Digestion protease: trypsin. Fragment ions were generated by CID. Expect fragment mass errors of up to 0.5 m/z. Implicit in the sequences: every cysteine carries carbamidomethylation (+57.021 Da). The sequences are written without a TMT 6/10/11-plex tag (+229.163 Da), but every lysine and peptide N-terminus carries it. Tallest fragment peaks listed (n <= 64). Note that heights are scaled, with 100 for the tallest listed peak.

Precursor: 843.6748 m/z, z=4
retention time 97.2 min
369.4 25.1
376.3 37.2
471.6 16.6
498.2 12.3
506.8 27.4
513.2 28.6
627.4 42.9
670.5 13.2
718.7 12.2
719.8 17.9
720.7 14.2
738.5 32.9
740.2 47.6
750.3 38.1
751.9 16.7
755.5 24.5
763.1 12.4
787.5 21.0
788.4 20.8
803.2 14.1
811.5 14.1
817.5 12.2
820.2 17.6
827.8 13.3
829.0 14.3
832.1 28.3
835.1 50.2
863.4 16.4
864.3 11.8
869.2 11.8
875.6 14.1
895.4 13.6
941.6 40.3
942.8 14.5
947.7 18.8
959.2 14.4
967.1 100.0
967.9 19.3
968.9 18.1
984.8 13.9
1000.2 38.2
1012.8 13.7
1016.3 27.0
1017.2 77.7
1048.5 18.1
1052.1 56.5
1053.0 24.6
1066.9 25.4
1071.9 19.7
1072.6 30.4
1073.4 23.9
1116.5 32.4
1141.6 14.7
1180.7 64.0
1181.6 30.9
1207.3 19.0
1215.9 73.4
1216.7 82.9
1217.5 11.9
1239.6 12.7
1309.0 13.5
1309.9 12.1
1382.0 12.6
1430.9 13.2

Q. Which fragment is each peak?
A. 376.3 [y1 +K], 513.2 [y2 +H], 627.4 [y3 +N], 755.5 [y4 +Q], 941.6 [y5 +W], 471.6 [y5++], 1012.8 [y6 +A], 506.8 [y6++], 1141.6 [y7 +E], 947.7 [y14++], 750.3 [b4], 863.4 [b5 +L], 967.1 [b15++], 1052.1 [b17++ +VA], 1116.5 [b18++ +Q], 1180.7 [b19++ +E], 1215.9 [b20++ +A], 1309.0 [b21++ +W], 1207.3 [b20-H2O++]

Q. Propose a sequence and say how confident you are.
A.
1. EYVELCNGAGRPDLEVAQEAWQNHK: near certain, 99%

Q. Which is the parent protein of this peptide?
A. Ubiquitin carboxyl-terminal hydrolase 11 (Usp11, Q99K46, Mus musculus), residues 371 to 395.

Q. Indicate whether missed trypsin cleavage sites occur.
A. No, none.